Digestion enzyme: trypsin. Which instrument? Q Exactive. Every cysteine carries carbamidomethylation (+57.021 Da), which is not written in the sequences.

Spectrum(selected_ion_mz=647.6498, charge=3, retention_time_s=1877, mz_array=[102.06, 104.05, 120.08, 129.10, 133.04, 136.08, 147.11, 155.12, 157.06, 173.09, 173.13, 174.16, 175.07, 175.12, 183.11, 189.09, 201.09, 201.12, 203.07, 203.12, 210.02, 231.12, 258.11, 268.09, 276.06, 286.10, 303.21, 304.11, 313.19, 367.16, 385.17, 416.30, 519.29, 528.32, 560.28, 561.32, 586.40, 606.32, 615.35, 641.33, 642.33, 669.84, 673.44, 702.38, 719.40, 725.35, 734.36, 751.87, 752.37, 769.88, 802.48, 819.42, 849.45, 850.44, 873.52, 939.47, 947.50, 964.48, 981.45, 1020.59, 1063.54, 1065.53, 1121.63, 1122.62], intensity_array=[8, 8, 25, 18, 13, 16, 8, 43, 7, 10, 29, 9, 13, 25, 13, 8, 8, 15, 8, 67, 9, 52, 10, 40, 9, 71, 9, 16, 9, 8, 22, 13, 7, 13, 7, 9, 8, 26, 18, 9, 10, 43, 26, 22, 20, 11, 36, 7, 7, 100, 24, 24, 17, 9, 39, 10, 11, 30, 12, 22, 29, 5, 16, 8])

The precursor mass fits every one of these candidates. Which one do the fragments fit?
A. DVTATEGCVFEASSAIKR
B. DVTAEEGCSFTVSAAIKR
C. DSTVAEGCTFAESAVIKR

Candidate C, DSTVAEGCTFAESAVIKR.

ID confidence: 99%
Fragment matches: y14^2+ (769.88) | b3-H2O (286.10) | y12^2+ (669.84) | y8 (873.52) | y13^2+ (734.36) | TV-CO internal (173.13) | y6 (673.44) | y1 (175.12) | imm(F) (120.08) | y15^2+ (819.42) | y7 (802.48) | y9 (1020.59) | b4-H2O (385.17) | y10 (1121.63) | b3 (304.11) | TV internal (201.12) | y3 (416.30) | a2 (175.07) | TV-H2O internal (183.11) | imm(C(cam)) (133.04) | y13-H2O^2+ (725.35) | AE-CO internal (173.09) | AEG internal (258.11) | y11^2+ (641.33) | y2 (303.21) | y10^2+ (561.32) | ST internal (189.09) | y5 (586.40) | imm(E) (102.06) | AE internal (201.09) | b2 (203.07)